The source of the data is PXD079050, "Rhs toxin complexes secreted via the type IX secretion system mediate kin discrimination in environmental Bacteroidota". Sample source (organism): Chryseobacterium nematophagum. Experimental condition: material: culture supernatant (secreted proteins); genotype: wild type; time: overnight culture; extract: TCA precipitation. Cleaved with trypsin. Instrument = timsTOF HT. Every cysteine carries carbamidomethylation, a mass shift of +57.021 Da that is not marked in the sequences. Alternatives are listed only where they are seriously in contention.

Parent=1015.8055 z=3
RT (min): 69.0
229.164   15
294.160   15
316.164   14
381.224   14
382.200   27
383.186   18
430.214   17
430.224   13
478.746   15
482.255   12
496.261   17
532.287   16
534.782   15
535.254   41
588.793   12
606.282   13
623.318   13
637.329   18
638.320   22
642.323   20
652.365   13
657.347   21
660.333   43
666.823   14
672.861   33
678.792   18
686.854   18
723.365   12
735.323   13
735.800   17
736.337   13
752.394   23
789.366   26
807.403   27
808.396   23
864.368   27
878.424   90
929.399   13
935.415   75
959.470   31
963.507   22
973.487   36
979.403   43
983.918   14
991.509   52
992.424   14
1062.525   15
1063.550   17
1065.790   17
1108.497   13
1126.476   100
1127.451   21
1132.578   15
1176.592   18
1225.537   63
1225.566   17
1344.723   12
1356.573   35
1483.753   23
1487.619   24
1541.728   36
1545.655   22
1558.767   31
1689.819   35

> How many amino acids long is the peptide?
The peptide has 28 residues.

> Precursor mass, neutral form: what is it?
3044.395 Da; that is (m/z − 1.00728) times 3.

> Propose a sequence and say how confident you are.
  FATTASVEAIANPVEGMMVFDEEADCLK: almost certain

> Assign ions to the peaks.
y4: 535.254
y5: 606.282
b7-H2O: 660.333
y11(2+): 678.792
y6: 735.323
y12-NH3(2+): 735.800
b8-H2O: 789.366
b8: 807.403
y7: 864.368
b9: 878.424
y16(2+): 935.415
a10: 963.507
b10-H2O: 973.487
y8: 979.403
y17-NH3(2+): 983.918
b10: 991.509
y17(2+): 992.424
y9: 1126.476
b12: 1176.592
y10: 1225.537
y11: 1356.573
b15-H2O: 1483.753
y12: 1487.619
b16-NH3: 1541.728
b16: 1558.767
b17: 1689.819